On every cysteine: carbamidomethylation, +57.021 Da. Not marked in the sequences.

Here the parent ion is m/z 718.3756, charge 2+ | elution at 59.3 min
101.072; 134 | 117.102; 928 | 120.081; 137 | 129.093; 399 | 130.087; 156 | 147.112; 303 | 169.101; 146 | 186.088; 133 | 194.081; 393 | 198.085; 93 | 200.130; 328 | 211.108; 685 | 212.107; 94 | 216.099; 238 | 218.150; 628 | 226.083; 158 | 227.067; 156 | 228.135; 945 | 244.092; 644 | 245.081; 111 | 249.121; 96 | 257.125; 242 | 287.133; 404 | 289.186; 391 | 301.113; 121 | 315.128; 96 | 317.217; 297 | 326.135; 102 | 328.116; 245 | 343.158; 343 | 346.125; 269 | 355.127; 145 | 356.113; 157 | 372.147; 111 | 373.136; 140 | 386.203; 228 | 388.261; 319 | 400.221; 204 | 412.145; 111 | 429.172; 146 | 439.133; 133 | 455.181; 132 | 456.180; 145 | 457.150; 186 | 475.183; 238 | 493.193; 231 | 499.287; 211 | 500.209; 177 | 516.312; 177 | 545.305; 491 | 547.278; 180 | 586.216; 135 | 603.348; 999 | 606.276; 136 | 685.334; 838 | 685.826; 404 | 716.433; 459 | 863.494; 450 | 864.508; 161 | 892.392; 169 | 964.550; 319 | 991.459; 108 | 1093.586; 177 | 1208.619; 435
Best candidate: VQDETFISQAVAK
Match probability: 99%
Other contenders: none in contention
Modifications: none
Molecular formula: C63H102N16O22
Theoretical neutral mass: 1434.7355 Da
Bonds covered: 11 of 12
Protein: Endolytic murein transglycosylase (mltG, A0A0H2ZLQ1)
Protein's organism: Streptococcus pneumoniae
Observed mass: 1434.737 Da
Residues the ladder does not order: V1-Q2
Interpreted peaks: 101.072 (imm. Q); 120.081 (imm. F); 130.087 (y1-NH3); 147.112 (y1); 198.085 (int(SQ-H2O)); 211.108 (b2-NH3); 216.099 (int(SQ)); 218.150 (y2); 228.135 (b2); 244.092 (int(QD)); 249.121 (int(TF)); 287.133 (int(SQA)); 317.217 (y3); 326.135 (b3-NH3); 328.116 (int(DET-H2O)); 343.158 (b3); 346.125 (int(DET)); 355.127 (int(QDE-H2O)); 373.136 (int(QDE)); 386.203 (int(SQAV)); 388.261 (y4); 400.221 (int(ISQA)); 455.181 (b4-NH3); 493.193 (int(DETF)); 499.287 (y5-NH3); 516.312 (y5); 603.348 (y6); 716.433 (y7); 863.494 (y8); 964.550 (y9); 1093.586 (y10); 1208.619 (y11)

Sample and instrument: Species in the dataset: Streptococcus pneumoniae TIGR4 and Streptococcus pneumoniae D39. Digestion was done with trypsin. Instrument for these spectra: Q Exactive HF.